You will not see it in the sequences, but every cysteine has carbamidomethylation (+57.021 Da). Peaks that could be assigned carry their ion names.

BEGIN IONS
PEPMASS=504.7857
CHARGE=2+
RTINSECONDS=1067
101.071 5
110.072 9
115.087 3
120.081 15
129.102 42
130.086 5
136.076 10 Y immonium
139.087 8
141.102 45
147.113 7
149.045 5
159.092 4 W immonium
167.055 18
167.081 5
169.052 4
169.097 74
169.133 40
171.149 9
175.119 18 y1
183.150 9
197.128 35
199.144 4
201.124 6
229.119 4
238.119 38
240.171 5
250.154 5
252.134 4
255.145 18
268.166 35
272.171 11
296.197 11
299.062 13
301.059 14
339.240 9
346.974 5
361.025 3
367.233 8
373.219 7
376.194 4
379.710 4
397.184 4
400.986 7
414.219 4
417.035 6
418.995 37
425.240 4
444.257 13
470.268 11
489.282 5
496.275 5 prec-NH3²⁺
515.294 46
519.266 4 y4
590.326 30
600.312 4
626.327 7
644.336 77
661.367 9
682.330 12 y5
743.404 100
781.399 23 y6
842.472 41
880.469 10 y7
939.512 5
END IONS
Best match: KVVYWTGR
Est. probability: 90%
Mods: none | Molecular formula: C48H73N13O11 | Calculated mass: 1007.5553 Da | Share of listed intensity explained: 8% | Bonds covered: 5 of 7 | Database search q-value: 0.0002 | Protein's organism: Chlamydomonas reinhardtii
Probable second peptide in the scan: APVVEAATPR/2 at m/z 505.79, with b2 169.097, b3 268.166, y2 272.171, b4 367.233, y3 373.219, y4 444.257, y5 515.294, y6 644.336, y7 743.404, y8 842.472

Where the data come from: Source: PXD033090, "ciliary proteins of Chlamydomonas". The sample was obtained from Chlamydomonas reinhardtii. Experimental condition: strain: 21gr (CC-1690, mt+); genotype: wild type; material: cilia. The peptides come from proteins digested with trypsin. Which instrument and fragmentation? Q Exactive HF and HCD.